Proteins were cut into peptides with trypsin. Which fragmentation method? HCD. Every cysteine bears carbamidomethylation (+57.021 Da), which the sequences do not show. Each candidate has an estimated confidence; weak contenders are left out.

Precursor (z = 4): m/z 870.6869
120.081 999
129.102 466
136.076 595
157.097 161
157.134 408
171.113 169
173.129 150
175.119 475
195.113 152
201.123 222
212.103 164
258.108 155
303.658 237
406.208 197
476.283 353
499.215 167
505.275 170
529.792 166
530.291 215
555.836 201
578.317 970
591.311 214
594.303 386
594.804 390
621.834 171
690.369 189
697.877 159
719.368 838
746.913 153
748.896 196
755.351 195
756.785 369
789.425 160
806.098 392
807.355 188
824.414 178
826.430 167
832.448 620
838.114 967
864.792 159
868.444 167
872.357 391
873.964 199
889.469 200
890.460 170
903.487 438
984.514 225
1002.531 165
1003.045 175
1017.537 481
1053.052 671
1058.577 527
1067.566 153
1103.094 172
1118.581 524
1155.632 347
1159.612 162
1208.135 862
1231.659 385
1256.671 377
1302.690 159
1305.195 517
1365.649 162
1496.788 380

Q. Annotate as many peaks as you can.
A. [(175.119, "y1 +R"), (476.283, "y4 +SLT"), (591.311, "y5 +D"), (719.368, "y6 +Q"), (832.448, "y7 +I"), (903.487, "y8 +A"), (1017.537, "y9 +N"), (1118.581, "y10 +T"), (1231.659, "y11 +L"), (1302.690, "y12 +A"), (1496.788, "y14 +GH"), (748.896, "y14++"), (873.964, "y16++ +HL"), (1002.531, "y19++ +GSL"), (1053.052, "y20++ +T"), (1159.612, "y22++ +NV"), (1208.135, "y23++ +P"), (1256.671, "y24++ +P"), (838.114, "y24+++"), (1305.195, "y25++ +P"), (157.097, "b2 +GV"), (807.355, "b7-CH4SO"), (129.102, "a2"), (171.113, "internal LG"), (173.129, "internal VT-CO"), (195.113, "internal PP"), (201.123, "internal VT"), (212.103, "internal PN"), (406.208, "internal PPPN"), (505.275, "internal PPPNV"), (120.081, "Imm-F")]

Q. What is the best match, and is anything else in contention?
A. GVFM[Oxidation]M[Oxidation]CIPPPNVTGSLHLGHALTNAIQDSLTR (confidence 0.99)

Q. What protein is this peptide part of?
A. Valine--tRNA ligase (VARS1, P26640, Homo sapiens), residues 335 to 366.

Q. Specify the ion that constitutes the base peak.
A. At m/z 120.081: Imm-F, corresponding to the immonium ion of phenylalanine.